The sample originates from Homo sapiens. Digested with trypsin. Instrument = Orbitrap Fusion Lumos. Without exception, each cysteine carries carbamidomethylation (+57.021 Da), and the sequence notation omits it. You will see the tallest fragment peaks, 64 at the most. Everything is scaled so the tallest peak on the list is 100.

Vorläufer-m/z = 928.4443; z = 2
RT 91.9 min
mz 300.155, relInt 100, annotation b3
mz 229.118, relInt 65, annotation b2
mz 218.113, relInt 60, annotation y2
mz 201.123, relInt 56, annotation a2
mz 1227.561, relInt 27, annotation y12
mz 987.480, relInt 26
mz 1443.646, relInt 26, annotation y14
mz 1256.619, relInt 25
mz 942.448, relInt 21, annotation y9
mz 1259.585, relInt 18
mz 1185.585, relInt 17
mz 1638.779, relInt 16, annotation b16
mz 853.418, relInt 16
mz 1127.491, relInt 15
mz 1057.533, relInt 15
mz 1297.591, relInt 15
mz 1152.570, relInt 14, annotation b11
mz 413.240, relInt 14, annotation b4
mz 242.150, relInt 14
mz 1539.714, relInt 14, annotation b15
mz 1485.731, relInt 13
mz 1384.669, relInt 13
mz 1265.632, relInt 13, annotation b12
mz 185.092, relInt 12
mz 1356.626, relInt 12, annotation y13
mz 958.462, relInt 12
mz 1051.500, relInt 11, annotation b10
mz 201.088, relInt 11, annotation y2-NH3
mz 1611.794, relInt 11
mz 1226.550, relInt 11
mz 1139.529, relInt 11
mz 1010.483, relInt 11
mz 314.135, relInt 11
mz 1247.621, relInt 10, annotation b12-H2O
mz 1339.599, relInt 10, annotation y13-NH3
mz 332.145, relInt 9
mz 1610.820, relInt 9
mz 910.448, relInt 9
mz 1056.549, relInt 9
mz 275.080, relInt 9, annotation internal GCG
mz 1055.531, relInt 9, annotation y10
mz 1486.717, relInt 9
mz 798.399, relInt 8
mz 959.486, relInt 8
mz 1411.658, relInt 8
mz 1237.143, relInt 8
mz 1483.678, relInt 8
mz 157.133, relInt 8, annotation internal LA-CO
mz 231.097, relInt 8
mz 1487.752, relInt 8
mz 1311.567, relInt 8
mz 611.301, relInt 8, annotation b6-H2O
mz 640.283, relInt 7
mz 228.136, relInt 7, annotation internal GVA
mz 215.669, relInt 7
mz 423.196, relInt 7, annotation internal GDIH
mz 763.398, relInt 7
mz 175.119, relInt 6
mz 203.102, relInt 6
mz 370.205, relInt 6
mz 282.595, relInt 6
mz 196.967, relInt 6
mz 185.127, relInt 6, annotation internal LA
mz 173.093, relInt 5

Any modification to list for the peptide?
None to report.

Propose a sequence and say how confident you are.
DLALSEGDIHTLGCGVAQ
Certainty: 99%

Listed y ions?
y2, y9, y10, y12, y13 and y14.

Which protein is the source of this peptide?
Integrin alpha-V (ITGAV, P06756), residues 891 to 908.

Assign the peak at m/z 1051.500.
Ion: b10. m/z: 1051.500. Corresponds to the first 10 residues (DLALSEGDIH), charge 1+.